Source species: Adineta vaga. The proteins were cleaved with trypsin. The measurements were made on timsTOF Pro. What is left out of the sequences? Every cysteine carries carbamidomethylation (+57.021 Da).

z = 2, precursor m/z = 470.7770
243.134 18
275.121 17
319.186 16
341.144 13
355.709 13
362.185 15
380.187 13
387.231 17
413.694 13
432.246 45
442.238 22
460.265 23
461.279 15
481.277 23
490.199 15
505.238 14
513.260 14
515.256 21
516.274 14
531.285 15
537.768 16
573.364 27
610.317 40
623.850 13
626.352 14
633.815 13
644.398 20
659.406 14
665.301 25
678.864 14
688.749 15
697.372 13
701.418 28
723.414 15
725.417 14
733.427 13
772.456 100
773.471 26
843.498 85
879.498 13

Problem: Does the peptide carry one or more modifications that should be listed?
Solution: No.

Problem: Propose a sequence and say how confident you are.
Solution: PAAQIELAK
How sure: high
Close rivals: none

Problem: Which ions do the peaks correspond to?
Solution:
  772.46 y7
  843.50 y8
  610.32 b6
  701.42 y6
  573.36 y5
  481.28 b5
  723.41 b7

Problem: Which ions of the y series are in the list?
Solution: y5, y6, y7 and y8.

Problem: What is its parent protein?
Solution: Carnosine N-methyltransferase (XAT740_LOCUS24147, A0A814X2L2, Adineta ricciae), residues 577 to 585; number of other genes with the same peptide: 2.